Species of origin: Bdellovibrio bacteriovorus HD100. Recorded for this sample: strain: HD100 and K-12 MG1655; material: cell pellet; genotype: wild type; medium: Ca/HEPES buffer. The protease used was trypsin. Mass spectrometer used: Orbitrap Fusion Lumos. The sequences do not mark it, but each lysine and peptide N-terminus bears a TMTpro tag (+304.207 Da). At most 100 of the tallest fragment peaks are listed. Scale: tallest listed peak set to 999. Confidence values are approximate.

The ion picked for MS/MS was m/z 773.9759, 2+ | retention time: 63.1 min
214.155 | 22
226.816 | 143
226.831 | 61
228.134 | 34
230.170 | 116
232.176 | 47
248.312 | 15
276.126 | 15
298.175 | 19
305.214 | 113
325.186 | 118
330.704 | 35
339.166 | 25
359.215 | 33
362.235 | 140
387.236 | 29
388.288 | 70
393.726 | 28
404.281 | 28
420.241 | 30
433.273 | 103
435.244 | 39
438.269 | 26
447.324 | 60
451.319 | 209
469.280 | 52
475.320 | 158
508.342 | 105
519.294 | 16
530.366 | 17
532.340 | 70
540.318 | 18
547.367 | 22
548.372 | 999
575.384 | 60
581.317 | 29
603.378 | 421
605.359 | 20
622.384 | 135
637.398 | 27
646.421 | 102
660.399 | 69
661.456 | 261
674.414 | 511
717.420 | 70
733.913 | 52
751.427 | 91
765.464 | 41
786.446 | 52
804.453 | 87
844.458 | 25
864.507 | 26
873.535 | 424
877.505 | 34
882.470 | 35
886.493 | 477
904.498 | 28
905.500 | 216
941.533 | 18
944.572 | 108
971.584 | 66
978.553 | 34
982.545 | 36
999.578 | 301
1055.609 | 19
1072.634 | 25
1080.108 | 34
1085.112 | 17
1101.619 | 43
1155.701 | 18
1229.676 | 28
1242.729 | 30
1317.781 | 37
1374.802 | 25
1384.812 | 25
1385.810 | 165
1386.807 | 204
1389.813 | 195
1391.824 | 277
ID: GLQAPDIPK
Confidence: 0.99
PTMs: only the fixed ones; Error: -0.2 ppm; Matched intensity: 57%; Bond coverage: 7 of 8; From protein: Putative pirin-related protein (Bd0309, Q6MQZ2); Organism: Bdellovibrio bacteriovorus; Order not shown by the fragments: P5-D6
Peak labels: y1 +K = 451.319; y2 +P = 548.372; y3 +I = 661.456; y5 +PD = 873.535; y6 +A = 944.572; y7 +Q = 1072.634; b1 +G = 362.235; b2 +L = 475.320; b3 +Q = 603.378; b4 +A = 674.414; b6 +PD = 886.493; b7 +I = 999.578; y7-NH3 = 1055.609; b7-NH3 = 982.545; a2 = 447.324; a3 = 575.384; a4 = 646.421; a7 = 971.584; p-NH3(2+) = 765.464; intact tag = 305.214
Likely co-fragmented peptide: QVQGSTPVQLNLENGK, 3+, precursor 774.11. Ions: y2 = 508.342; b2 = 532.340; y3 = 622.384; b3 = 660.399; b4 = 717.420; y4 = 751.427; b5 = 804.453; y5 = 864.507; b6 = 905.500; y6 = 978.553; b8 = 1101.619; b9 = 1229.676